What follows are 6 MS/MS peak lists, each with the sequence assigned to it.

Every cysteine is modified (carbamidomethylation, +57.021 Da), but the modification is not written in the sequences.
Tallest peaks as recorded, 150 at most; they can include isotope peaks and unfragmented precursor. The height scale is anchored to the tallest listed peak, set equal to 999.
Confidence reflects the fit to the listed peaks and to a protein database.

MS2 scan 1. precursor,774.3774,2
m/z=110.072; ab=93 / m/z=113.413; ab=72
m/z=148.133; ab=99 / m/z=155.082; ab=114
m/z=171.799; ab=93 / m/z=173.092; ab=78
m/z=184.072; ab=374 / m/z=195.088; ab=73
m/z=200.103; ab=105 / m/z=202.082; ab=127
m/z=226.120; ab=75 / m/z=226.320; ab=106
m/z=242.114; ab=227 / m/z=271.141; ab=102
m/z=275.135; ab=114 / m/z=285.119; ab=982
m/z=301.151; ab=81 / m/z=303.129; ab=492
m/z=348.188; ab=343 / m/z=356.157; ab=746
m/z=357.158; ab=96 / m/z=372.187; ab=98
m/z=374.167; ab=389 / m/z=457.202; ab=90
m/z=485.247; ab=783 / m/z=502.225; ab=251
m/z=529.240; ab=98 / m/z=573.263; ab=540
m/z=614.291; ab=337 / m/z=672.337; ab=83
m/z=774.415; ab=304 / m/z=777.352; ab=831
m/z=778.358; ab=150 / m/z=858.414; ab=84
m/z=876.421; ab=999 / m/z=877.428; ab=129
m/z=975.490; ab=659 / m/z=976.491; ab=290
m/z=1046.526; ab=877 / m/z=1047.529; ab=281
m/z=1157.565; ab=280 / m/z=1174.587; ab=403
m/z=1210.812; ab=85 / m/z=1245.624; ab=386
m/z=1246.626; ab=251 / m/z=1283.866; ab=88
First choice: [Carbamyl]-SATAQAVVYEHGSGK, probability 0.90
Backbone bonds with an ion: 10 of 14; Order not shown by the fragments: S1-A2, G12-K15
Fragment annotation: 110.072 is imm H; 155.082 is int(AT-18); 173.092 is int(AT); 184.072 is b2-18; 195.088 is int(HG); 200.103 is int(AQ); 202.082 is b2; 271.141 is int(AQA); 275.135 is a3; 285.119 is b3-18; 301.151 is int(TAQ); 303.129 is b3; 348.188 is y4; 356.157 is b4-18; 357.158 is b4-18 isotope; 372.187 is int(ATAQ); 374.167 is b4; 485.247 is y5; 502.225 is b5; 529.240 is int(VYEH); 573.263 is b6; 614.291 is y6; 672.337 is b7; 777.352 is y7; 778.358 is y7 isotope; 858.414 is y8-18; 876.421 is y8; 877.428 is y8 isotope; 975.490 is y9; 976.491 is y9 isotope; 1046.526 is y10; 1047.529 is y10 isotope; 1157.565 is y11-17; 1174.587 is y11; 1245.624 is y12; 1246.626 is y12 isotope

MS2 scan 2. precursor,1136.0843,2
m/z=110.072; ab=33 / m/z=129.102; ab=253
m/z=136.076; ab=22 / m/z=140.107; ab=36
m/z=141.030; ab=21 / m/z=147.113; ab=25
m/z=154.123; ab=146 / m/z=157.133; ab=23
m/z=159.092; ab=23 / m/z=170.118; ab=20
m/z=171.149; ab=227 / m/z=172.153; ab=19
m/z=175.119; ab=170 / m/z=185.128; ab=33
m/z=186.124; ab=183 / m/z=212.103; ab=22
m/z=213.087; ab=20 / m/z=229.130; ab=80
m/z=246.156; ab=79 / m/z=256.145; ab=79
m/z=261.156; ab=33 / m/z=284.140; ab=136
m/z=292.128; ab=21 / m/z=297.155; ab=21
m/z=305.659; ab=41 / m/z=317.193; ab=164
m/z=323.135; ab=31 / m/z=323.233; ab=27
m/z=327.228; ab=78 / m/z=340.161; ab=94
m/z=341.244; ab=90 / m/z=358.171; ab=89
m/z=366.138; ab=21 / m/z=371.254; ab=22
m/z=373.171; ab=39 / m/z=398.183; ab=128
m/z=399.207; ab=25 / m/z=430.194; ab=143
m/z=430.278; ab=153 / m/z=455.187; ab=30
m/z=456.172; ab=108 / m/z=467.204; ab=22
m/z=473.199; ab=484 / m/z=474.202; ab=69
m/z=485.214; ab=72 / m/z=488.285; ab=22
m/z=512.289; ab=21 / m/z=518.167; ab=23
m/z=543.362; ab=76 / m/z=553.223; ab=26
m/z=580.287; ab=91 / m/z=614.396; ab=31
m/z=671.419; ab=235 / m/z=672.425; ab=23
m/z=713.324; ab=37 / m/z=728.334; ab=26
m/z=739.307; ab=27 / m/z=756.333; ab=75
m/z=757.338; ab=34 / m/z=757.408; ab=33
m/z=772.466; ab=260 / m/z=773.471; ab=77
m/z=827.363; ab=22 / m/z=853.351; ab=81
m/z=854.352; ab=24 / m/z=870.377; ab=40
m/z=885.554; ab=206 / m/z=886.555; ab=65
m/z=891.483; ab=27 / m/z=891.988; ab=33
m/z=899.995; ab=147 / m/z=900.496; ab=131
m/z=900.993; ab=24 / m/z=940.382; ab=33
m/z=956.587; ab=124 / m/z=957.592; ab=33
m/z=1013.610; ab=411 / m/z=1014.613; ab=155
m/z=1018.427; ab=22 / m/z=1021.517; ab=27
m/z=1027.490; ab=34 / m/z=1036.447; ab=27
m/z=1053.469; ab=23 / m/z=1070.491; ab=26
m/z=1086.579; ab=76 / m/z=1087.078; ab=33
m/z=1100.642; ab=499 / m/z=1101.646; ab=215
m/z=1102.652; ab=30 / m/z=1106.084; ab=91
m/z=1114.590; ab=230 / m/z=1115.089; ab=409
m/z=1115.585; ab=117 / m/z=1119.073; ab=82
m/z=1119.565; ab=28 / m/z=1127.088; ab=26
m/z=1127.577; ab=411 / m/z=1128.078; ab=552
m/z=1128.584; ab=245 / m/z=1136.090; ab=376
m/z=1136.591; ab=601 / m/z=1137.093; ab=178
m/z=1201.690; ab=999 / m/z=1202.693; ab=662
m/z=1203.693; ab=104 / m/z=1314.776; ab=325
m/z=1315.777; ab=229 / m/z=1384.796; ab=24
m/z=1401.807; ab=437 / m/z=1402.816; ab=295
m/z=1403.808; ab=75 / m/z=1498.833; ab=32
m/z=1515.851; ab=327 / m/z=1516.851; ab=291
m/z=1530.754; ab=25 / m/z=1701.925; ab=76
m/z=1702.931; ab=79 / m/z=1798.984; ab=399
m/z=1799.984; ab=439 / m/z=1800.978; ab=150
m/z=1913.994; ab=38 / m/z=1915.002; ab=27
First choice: [Carbamyl]-GKEDPWNSITSGALTGAILAAR, probability 0.85; or none of these, probability 0.15
Backbone bonds with an ion: 20 of 21; Order not shown by the fragments: G1-K2
Fragment annotation: 157.133 is int(AL-28); 159.092 is imm W; 175.119 is y1; 185.128 is int(AL); 212.103 is b2-17; 213.087 is int(DP); 229.130 is b2; 246.156 is y2; 256.145 is int(PW-28); 284.140 is int(PW); 317.193 is y3; 340.161 is b3-18; 358.171 is b3; 373.171 is int(KED); 398.183 is int(PWN); 430.278 is y4; 455.187 is b4-18; 456.172 is b4-17; 473.199 is b4; 474.202 is b4 isotope; 485.214 is int(PWNS); 543.362 is y5; 553.223 is b5-17; 614.396 is y6; 671.419 is y7; 672.425 is y7 isotope; 728.334 is a6; 739.307 is b6-17; 756.333 is b6; 757.338 is b6 isotope; 772.466 is y8; 773.471 is y8 isotope; 853.351 is b7-17; 854.352 is b7-17 isotope; 870.377 is b7; 885.554 is y9; 886.555 is y9 isotope; 891.483 is y18-17^2+; 891.988 is y18-17^2+ isotope; 899.995 is y18^2+; 900.496 is y18^2+ isotope; 900.993 is y18^2+ 2nd isotope; 940.382 is b8-17; 956.587 is y10; 957.592 is y10 isotope; 1013.610 is y11; 1014.613 is y11 isotope; 1053.469 is b9-17; 1070.491 is b9; 1100.642 is y12; 1101.646 is y12 isotope; 1102.652 is y12 2nd isotope; 1127.088 is precursor-18^2+; 1127.577 is precursor-17^2+; 1128.078 is precursor-17^2+ isotope; 1128.584 is precursor-17^2+ 2nd isotope; 1136.090 is precursor^2+; 1136.591 is precursor^2+ isotope; 1137.093 is precursor^2+ 2nd isotope; 1201.690 is y13; 1202.693 is y13 isotope; 1203.693 is y13 2nd isotope; 1314.776 is y14; 1315.777 is y14 isotope; 1401.807 is y15; 1402.816 is y15 isotope; 1403.808 is y15 2nd isotope; 1498.833 is y16-17; 1515.851 is y16; 1516.851 is y16 isotope; 1701.925 is y17; 1702.931 is y17 isotope; 1798.984 is y18; 1799.984 is y18 isotope; 1800.978 is y18 2nd isotope; 1913.994 is y19; 1915.002 is y19 isotope

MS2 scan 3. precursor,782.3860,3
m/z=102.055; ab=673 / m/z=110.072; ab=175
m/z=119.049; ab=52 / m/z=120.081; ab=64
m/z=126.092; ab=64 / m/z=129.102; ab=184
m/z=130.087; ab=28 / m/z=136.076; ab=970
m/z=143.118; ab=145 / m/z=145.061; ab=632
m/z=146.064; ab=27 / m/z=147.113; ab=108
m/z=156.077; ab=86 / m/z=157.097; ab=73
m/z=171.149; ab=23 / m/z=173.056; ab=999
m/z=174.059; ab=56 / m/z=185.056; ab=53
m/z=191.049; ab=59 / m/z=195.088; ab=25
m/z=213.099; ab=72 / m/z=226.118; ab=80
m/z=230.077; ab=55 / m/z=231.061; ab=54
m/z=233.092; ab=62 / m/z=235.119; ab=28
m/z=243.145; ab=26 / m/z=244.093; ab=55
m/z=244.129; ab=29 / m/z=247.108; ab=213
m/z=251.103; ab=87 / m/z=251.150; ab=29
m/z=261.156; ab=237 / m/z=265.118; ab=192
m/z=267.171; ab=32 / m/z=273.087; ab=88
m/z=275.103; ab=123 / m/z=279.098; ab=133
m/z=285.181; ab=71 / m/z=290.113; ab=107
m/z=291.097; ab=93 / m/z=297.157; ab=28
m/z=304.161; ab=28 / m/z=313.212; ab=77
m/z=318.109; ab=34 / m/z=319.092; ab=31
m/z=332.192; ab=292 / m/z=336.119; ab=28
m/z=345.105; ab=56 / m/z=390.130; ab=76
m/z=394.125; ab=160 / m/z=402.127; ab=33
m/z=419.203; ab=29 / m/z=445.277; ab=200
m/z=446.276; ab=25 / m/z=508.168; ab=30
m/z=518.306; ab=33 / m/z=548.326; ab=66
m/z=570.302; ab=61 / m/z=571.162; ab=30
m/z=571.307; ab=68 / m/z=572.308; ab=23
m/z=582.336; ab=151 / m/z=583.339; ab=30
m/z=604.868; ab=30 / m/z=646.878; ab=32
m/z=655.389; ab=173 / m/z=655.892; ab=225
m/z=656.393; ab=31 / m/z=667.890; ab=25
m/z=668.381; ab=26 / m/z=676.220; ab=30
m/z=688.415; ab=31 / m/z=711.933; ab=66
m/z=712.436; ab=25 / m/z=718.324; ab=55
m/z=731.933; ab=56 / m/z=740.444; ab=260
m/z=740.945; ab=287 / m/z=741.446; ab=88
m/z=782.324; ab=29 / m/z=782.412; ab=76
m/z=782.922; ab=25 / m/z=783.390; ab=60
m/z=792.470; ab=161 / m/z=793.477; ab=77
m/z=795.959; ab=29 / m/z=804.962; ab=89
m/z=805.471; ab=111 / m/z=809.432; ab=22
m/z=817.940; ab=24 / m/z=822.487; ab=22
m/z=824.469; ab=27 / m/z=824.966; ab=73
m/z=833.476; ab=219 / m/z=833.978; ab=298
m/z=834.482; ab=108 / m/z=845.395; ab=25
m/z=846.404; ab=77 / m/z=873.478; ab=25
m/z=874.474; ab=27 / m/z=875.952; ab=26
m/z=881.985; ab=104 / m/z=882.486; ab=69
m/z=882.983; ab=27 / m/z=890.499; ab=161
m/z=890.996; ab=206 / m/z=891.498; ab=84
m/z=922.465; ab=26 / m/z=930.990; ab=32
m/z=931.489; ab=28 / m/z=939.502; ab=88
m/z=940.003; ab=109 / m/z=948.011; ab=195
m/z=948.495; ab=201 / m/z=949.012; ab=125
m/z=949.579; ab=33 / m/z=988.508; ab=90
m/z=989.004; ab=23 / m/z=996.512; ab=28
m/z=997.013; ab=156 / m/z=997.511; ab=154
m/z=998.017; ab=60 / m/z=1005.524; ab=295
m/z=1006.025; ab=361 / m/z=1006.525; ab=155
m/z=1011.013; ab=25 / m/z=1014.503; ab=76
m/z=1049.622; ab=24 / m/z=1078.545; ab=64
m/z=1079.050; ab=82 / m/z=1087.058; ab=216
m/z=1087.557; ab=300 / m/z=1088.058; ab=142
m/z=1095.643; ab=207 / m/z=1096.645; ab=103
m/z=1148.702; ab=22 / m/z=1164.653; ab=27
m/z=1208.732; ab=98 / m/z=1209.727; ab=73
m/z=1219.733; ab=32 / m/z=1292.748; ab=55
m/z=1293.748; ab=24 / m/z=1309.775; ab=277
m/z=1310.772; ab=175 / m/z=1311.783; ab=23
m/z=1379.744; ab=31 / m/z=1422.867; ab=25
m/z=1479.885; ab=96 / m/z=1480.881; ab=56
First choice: [Carbamyl]-EYDDNGEGITIFRPLHLANK, probability 0.90
Backbone bonds with an ion: 17 of 19; Order not shown by the fragments: F12-R13, P14-L15
Fragment annotation: 102.055 is imm E; 110.072 is imm H; 120.081 is imm F; 129.102 is y1-18; 130.087 is y1-17; 136.076 is imm Y; 145.061 is a1; 146.064 is a1 isotope; 147.113 is y1; 173.056 is b1; 174.059 is b1 isotope; 230.077 is int(DN); 231.061 is int(DD); 243.145 is y2-18; 244.093 is int(GEG); 244.129 is y2-17; 251.103 is int(YD-28); 251.150 is int(LH); 261.156 is y2; 279.098 is int(YD); 318.109 is b2-18; 332.192 is y3; 336.119 is b2; 345.105 is int(DDN); 394.125 is int(YDD); 402.127 is int(DDNG); 445.277 is y4; 508.168 is int(YDDN); 518.306 is int(TIFR); 548.326 is y9^2+; 582.336 is y5; 583.339 is y5 isotope; 604.868 is y10^2+; 646.878 is y11-17^2+; 655.389 is y11^2+; 655.892 is y11^2+ isotope; 656.393 is y11^2+ 2nd isotope; 711.933 is y12^2+; 712.436 is y12^2+ isotope; 731.933 is y13-17^2+; 740.444 is y13^2+; 740.945 is y13^2+ isotope; 741.446 is y13^2+ 2nd isotope; 792.470 is y7; 793.477 is y7 isotope; 795.959 is y14-18^2+; 804.962 is y14^2+; 805.471 is y14^2+ isotope; 824.469 is y15-18^2+; 824.966 is y15-17^2+; 833.476 is y15^2+; 833.978 is y15^2+ isotope; 834.482 is y15^2+ 2nd isotope; 881.985 is y16-17^2+; 882.486 is y16-17^2+ isotope; 882.983 is y16-17^2+ 2nd isotope; 890.499 is y16^2+; 890.996 is y16^2+ isotope; 891.498 is y16^2+ 2nd isotope; 939.502 is y17-17^2+; 940.003 is y17-17^2+ isotope; 948.011 is y17^2+; 996.512 is y18-18^2+; 997.013 is y18-17^2+; 997.511 is y18-17^2+ isotope; 998.017 is y18-17^2+ 2nd isotope; 1005.524 is y18^2+; 1006.025 is y18^2+ isotope; 1006.525 is y18^2+ 2nd isotope; 1078.545 is y19-17^2+; 1079.050 is y19-17^2+ isotope; 1087.058 is y19^2+; 1087.557 is y19^2+ isotope; 1088.058 is y19^2+ 2nd isotope; 1095.643 is y9; 1096.645 is y9 isotope; 1208.732 is y10; 1209.727 is y10 isotope; 1292.748 is y11-17; 1293.748 is y11-17 isotope; 1309.775 is y11; 1310.772 is y11 isotope; 1311.783 is y11 2nd isotope; 1422.867 is y12; 1479.885 is y13; 1480.881 is y13 isotope

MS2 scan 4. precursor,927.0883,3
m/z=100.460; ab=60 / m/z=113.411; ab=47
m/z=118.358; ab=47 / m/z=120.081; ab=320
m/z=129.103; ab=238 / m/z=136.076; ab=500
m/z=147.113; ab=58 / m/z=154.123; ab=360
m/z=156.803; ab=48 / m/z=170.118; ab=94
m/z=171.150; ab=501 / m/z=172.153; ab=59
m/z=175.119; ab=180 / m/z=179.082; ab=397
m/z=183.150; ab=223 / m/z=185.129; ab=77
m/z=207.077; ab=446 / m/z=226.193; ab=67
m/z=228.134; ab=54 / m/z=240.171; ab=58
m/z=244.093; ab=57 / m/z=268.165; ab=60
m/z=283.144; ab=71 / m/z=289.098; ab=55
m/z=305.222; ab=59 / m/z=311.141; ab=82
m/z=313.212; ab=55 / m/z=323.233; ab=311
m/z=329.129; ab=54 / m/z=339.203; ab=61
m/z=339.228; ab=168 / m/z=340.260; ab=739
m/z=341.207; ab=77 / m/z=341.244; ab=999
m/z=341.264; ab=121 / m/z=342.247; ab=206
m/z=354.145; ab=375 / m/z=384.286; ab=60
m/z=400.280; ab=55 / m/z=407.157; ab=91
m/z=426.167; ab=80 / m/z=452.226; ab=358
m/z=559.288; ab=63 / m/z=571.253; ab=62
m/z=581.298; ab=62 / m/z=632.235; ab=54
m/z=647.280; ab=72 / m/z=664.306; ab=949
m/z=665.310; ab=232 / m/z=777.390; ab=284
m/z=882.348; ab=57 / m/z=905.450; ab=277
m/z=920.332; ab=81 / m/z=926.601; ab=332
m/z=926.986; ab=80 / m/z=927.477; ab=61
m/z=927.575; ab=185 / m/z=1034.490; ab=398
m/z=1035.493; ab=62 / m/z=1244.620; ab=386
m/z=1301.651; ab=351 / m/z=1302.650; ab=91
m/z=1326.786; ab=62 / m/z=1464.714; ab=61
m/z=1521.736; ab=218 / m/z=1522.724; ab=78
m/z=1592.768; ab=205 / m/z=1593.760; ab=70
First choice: [Carbamyl]-YFYDQCPAVAGYGPIEQLPDYNR, probability 0.90
Backbone bonds with an ion: 15 of 22; Order not shown by the fragments: Y3-D4, Q5-C6, P7-V9, P14-I15, P19-D20, Y21-N22
Fragment annotation: 120.081 is imm F; 136.076 is imm Y; 175.119 is y1; 179.082 is a1; 207.077 is b1; 228.134 is int(VAG); 244.093 is int(DQ); 268.165 is int(PAV); 283.144 is int(FY-28); 289.098 is int(QC); 311.141 is int(FY); 329.129 is int(CPA); 339.203 is int(QLP); 354.145 is b2; 407.157 is int(YDQ); 426.167 is int(FYD); 452.226 is y3; 559.288 is int(PAVAGY); 632.235 is b4; 647.280 is y5-17; 664.306 is y5; 665.310 is y5 isotope; 777.390 is y6; 905.450 is y7; 920.332 is b6; 1034.490 is y8; 1035.493 is y8 isotope; 1244.620 is y10; 1301.651 is y11; 1302.650 is y11 isotope; 1464.714 is y12; 1521.736 is y13; 1592.768 is y14; 1593.760 is y14 isotope

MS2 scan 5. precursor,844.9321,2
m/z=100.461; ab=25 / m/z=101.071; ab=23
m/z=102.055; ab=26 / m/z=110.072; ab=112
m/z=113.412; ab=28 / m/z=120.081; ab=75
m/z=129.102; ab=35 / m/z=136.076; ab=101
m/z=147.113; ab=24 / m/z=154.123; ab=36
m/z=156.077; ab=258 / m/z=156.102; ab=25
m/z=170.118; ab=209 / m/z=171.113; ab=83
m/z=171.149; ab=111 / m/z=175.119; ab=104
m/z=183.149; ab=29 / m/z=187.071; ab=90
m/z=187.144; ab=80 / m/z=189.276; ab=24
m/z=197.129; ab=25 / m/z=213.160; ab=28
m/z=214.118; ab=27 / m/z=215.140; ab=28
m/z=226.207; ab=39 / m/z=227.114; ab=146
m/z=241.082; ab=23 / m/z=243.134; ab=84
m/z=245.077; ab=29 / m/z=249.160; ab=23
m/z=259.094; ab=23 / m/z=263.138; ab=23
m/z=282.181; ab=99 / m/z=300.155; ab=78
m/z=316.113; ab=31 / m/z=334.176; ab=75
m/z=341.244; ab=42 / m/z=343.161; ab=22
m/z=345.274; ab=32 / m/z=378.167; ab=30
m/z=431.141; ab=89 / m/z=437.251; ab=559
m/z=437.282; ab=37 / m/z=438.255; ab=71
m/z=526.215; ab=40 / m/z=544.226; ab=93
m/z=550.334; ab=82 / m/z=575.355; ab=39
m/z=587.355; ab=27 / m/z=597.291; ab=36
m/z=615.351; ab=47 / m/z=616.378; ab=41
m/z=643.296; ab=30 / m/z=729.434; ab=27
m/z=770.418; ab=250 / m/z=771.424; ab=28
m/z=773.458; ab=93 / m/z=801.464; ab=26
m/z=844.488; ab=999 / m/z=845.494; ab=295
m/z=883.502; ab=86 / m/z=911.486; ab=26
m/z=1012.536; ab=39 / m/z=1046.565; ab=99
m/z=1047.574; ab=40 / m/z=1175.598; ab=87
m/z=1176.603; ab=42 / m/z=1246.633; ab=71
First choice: LGEEDVYIGYLPLAH, probability 0.99
Backbone bonds with an ion: 10 of 14; Termini: one end was not made by the enzyme; Order not shown by the fragments: L1-G2, E4-D5, G9-Y10, P12-L13
Fragment annotation: 102.055 is imm E; 110.072 is imm H; 136.076 is imm Y; 156.077 is y1; 171.113 is b2; 187.071 is int(GE); 227.114 is y2; 241.082 is int(EE-18); 245.077 is int(ED); 259.094 is int(EE); 263.138 is int(VY); 282.181 is int(PLA); 300.155 is b3; 316.113 is int(GEE); 334.176 is int(YIG); 378.167 is int(DVY); 431.141 is int(GEED); 437.251 is y4; 438.255 is y4 isotope; 526.215 is b5-18; 544.226 is b5; 550.334 is y5; 643.296 is b6; 770.418 is y7; 771.424 is y7 isotope; 883.502 is y8; 1046.565 is y9; 1047.574 is y9 isotope

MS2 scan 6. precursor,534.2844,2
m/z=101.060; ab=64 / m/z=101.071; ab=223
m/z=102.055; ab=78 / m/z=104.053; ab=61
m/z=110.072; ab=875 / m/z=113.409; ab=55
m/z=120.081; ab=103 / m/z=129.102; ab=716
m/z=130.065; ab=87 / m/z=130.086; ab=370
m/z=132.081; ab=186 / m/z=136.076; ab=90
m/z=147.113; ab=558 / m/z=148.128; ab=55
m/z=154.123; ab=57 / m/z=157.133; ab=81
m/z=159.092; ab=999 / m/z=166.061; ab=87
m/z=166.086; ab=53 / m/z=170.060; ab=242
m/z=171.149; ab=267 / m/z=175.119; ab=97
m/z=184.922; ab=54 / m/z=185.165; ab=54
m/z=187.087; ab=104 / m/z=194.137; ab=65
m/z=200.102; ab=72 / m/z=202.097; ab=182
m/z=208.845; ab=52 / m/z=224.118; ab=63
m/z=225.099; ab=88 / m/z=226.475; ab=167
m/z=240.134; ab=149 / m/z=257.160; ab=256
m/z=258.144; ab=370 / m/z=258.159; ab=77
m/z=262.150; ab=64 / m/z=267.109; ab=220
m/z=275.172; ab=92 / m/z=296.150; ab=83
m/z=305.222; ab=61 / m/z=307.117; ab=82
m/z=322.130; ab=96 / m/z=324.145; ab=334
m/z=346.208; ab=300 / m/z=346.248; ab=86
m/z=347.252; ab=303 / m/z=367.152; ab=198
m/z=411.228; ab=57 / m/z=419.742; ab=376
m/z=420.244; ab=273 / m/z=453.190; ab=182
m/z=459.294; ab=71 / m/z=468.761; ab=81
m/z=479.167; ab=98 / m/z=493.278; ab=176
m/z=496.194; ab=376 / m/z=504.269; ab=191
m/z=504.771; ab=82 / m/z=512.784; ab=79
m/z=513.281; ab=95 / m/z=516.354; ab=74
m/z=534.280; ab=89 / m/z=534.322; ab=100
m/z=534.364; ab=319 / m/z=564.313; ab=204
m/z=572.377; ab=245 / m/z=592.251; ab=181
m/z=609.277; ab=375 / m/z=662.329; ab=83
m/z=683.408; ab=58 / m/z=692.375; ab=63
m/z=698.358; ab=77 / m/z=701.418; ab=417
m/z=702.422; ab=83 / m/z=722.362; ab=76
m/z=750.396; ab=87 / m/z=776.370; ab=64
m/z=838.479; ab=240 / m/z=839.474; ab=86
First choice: [Carbamyl]-WHELLAQK, probability 0.90
Backbone bonds with an ion: 7 of 7; Order not shown by the fragments: none
Fragment annotation: 101.071 is imm Q; 102.055 is imm E; 110.072 is imm H; 129.102 is y1-18; 130.086 is y1-17; 147.113 is y1; 159.092 is imm W; 200.102 is int(AQ); 202.097 is a1; 257.160 is y2-18; 258.144 is y2-17; 267.109 is int(HE); 275.172 is y2; 346.208 is y3; 367.152 is b2; 411.228 is y7-17^2+; 419.742 is y7^2+; 420.244 is y7^2+ isotope; 459.294 is y4; 493.278 is int(HELL); 496.194 is b3; 572.377 is y5; 609.277 is b4; 683.408 is y6-18; 701.418 is y6; 702.422 is y6 isotope; 722.362 is b5; 838.479 is y7

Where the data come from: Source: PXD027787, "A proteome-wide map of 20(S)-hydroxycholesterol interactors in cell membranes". The biological source of the sample is Mus musculus. Peptides were generated by digestion with trypsin. Fragmentation | HCD.